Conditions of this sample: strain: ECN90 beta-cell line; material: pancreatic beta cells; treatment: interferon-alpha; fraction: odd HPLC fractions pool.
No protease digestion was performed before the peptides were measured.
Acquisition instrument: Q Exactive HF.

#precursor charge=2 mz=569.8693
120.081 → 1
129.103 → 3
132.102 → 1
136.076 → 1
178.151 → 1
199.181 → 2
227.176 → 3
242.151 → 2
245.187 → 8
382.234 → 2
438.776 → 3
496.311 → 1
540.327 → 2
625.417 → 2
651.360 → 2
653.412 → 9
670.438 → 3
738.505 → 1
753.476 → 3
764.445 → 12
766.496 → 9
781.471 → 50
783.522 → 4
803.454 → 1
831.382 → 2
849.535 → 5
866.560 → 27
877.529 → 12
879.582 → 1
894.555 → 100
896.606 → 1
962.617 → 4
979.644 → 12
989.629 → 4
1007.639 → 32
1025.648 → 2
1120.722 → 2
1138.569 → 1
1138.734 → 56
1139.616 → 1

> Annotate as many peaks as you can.
y1 +L (132.102) | y2 +L (245.187) | b5 (540.327) | b6 +L (653.412) | b7 +Q (781.471) | b8 +I (894.555) | b9 +L (1007.639) | y2-H2O (227.176) | b7-NH3 (764.445) | b7-H2O++ (382.234) | b8-NH3 (877.529) | b8-H2O++ (438.776) | b9-H2O (989.629) | a6 (625.417) | a7 (753.476) | a8 (866.560) | a9 (979.644) | precursor (1138.734) | int LQ (242.151)

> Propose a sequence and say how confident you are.
KRSPALQILL
Reliability: very strong